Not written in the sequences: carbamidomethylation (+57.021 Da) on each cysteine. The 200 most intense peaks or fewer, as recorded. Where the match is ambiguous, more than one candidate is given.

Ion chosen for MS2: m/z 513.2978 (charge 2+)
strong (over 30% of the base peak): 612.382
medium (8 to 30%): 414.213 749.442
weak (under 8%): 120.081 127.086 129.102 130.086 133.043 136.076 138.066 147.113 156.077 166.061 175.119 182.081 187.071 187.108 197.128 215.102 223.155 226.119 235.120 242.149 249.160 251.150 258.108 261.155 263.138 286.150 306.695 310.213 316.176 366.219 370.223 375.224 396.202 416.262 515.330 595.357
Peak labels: 136.076 (imm Y); 175.119 (y1); 197.128 (internal PV); 223.155 (internal LH-CO); 235.120 (internal HP); 242.149 (internal LQ); 249.160 (a2); 251.150 (internal LH); 286.150 (y2-NH3); 306.695 (y5(2+)); 310.213 (internal PVL); 375.224 (y6(2+)); 396.202 (b3-H2O); 414.213 (b3); 416.262 (y3); 515.330 (y4); 595.357 (y5-NH3); 612.382 (y5); 749.442 (y6)
Leading candidate: YLHPVLQR [99%]
Mods: none
Chemical formula: C48H76N14O11
Error: -0.7 ppm
Share of listed intensity explained: 91%
Backbone bonds with an ion: 5 of 7
Source protein: Beta-1,4-galactosyltransferase 1 (B4GALT1, P15291)
Taxon: Homo sapiens
Stretches of unproven order: Y1-L2, L6-Q7

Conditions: Taxon: Homo sapiens. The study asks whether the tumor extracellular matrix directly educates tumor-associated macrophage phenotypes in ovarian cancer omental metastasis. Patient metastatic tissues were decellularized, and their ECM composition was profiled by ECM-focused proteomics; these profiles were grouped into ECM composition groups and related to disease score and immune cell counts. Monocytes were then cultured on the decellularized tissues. The sample: clinical group: ovarian cancer metastasis; extract: ECM enrichment, urea solubilization, trypsin digest. Enzymatic digestion was performed using trypsin. Instrument = Q Exactive.